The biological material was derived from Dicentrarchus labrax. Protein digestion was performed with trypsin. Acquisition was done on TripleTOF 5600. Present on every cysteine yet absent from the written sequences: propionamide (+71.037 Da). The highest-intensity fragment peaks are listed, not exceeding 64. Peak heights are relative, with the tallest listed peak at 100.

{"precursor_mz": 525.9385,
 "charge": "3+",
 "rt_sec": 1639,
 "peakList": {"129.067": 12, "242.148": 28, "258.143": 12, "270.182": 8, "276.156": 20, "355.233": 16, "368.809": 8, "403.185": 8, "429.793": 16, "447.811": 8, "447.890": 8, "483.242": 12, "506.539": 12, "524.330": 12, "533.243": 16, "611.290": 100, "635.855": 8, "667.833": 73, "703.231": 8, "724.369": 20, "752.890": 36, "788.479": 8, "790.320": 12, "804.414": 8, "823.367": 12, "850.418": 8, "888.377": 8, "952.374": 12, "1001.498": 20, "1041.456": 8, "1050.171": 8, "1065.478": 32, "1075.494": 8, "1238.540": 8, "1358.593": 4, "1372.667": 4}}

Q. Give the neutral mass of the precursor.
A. That works out to 1574.794 Da: (m/z − 1.00728) × 3.

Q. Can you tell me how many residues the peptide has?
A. The peptide has 14 residues.

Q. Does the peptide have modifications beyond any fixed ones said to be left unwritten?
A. Yes, it carries oxidation on M10.

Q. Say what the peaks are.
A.
276.156: y2
823.367: y6
1065.478: y8
533.243: y8 2+
611.290: y10 2+
667.833: y11 2+
724.369: y12 2+
752.890: y13 2+
129.067: b2
242.148: b3
355.233: b4
258.143: y2-H2O
403.185: y6-H2O 2+
270.182: internal-LGV

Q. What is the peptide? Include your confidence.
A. AGLLGVLEEM(+15.99)RDEK 0.99

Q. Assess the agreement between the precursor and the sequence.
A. The expected m/z is 525.9397, making the error -2.4 ppm.

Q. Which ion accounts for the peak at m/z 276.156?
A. m/z 276.156: y2, the last 2 residues (EK), charge 1+.

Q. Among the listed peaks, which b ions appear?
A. b2, b3 and b4.